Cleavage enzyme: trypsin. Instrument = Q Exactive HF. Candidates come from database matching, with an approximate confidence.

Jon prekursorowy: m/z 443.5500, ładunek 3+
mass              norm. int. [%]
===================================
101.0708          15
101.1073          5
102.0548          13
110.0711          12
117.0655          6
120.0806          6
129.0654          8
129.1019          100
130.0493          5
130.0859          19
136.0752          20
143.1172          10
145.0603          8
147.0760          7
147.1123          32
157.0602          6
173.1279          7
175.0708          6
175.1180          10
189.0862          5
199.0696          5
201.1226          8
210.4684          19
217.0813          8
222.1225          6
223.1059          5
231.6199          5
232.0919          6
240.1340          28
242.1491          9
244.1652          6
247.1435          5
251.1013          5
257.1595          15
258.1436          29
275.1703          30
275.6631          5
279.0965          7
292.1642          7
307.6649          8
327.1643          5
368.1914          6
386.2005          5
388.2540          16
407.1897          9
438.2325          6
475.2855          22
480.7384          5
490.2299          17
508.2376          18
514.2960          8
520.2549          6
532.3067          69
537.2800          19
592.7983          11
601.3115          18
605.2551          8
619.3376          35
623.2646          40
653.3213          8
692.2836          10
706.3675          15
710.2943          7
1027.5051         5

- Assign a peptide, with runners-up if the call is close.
  KYDTDSSGSLQK
Confidence in the match: firm

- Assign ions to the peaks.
  - 101.0708: imm. Q
- 101.1073: a1
- 117.0655: internal SG-CO
- 129.1019: y1-H2O
- 130.0859: y1-NH3
- 136.0752: imm. Y
- 145.0603: internal SG
- 147.0760: internal SS-CO
- 147.1123: y1
- 157.0602: internal SS-H2O
- 173.1279: internal SL-CO
- 175.0708: internal SS
- 189.0862: internal DT-CO
- 199.0696: internal DT-H2O
- 201.1226: internal SL
- 217.0813: internal DT
- 232.0919: internal SSG
- 242.1491: internal LQ
- 251.1013: internal YD-CO
- 257.1595: y2-H2O
- 258.1436: y2-NH3
- 275.1703: y2
- 279.0965: internal YD
- 292.1642: b2
- 386.2005: internal GSLQ
- 388.2540: y3
- 407.1897: b3
- 475.2855: y4
- 490.2299: b4-H2O
- 508.2376: b4
- 514.2960: y5-H2O
- 532.3067: y5
- 605.2551: b5-H2O
- 619.3376: y6
- 623.2646: b5
- 692.2836: b6-H2O
- 706.3675: y7
- 710.2943: b6

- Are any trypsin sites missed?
  1 missed, following K1.

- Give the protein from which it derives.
  Calcium-binding protein LPS1-alpha-like (LOC116299632, A0A6P8IDD9, Actinia tenebrosa), residues 314 to 325.